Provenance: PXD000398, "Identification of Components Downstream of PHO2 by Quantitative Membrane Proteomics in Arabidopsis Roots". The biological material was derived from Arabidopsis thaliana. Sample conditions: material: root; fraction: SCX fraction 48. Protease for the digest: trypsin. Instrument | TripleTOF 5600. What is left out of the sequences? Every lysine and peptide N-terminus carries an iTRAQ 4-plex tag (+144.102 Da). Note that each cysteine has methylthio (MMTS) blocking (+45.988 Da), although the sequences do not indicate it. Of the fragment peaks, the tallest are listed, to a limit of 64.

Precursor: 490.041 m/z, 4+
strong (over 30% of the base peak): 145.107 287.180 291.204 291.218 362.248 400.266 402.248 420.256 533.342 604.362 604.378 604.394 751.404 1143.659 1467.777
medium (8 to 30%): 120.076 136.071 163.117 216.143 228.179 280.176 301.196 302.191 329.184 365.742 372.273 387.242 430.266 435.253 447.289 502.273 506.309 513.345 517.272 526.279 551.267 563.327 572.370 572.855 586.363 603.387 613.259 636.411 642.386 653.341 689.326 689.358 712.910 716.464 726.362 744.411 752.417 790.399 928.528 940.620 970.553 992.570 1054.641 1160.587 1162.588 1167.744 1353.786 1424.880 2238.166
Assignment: AAIIEDKNPLALEK
Probability correct: 0.90
PTMs: only the fixed ones
Monoisotopic mass: 1956.1621 Da
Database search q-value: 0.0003
Order not shown by the fragments: D6-N8, P9-L10
Assigned peaks: 145.107 -> cleaved tag | 216.143 -> b1 | 287.180 -> b2 | 291.218 -> y1 | 372.273 -> a3 | 400.266 -> b3 | 402.248 -> y2-H2O | 420.256 -> y2 | 502.273 -> internal DKN | 506.309 -> b7-H2O 2+ | 513.345 -> b4 | 517.272 -> internal EDK | 533.342 -> y3 | 563.327 -> b8-H2O 2+ | 586.363 -> y4-H2O | 604.378 -> y4 | 642.386 -> b5 | 712.910 -> b11 2+ | 1143.659 -> b8 | 1353.786 -> b10